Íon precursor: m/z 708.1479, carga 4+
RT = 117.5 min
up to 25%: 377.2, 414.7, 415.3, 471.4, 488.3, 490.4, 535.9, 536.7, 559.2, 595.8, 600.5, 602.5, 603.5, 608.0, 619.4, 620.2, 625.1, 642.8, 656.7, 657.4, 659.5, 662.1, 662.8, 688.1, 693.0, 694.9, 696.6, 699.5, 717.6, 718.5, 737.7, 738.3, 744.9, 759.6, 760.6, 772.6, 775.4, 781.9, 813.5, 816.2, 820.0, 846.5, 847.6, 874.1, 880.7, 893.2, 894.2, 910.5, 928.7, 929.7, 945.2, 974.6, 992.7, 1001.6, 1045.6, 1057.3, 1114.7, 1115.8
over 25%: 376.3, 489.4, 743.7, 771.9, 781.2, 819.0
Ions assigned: 743.7 is b15^3, 489.4 is y2, 781.2 is b16^3, 819.0 is b17^3, 376.3 is y1, 595.8 is b11^3, 928.7 is b12^2, 893.2 is b11^2, 600.5 is b8^2, 759.6 is y9^2, 1114.7 is b15^2, 662.1 is b13^3 or y13-H2O^3, 619.4 is b12^3, 656.7 is b9^2 or b13-NH3^3, 490.4 is y2 M+1, 717.6 is y4, 846.5 is y5, 535.9 is b7^2, 992.7 is b13^2 or y13-H2O^2, 880.7 is y11^2, 602.5 is y3, 1001.6 is y13^2, 974.6 is y6, 377.2 is y1 M+1, 945.2 is y12^2, 1057.3 is b14^2, 718.5 is y4 M+1, 847.6 is y5 M+1, 1045.6 is y7, 603.5 is y3 M+1
Candidate: [TMT6plex]-HSNLM[Oxidation]LEELDK[TMT6plex]AQEDILK[TMT6plex] - secure, 99%
Chemical formula: C115[13C]12H212N27[15N]3O39S
Share of listed intensity explained: 70%
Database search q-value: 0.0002
Source protein: Band 4.1-like protein 2 (EPB41L2, O43491)
Position in protein: 626-643
Order taken from the database: H1-M5, D10-K11

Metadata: The biological material was derived from Homo sapiens. Proximity-labeling proteomics compared the interaction partners of the closely related G protein subunits Gαi1 and Gαi2 to explain why Gαi1 engages targets such as PDZ-RhoGEF more strongly. Labeled proteins were digested on bead, multiplexed with TMT 11-plex and fractionated, so each run mixes all conditions. Peptides were produced with trypsin as the protease. Acquired on Orbitrap Fusion with CID. The fragment scans are low resolution (about ±0.5 m/z).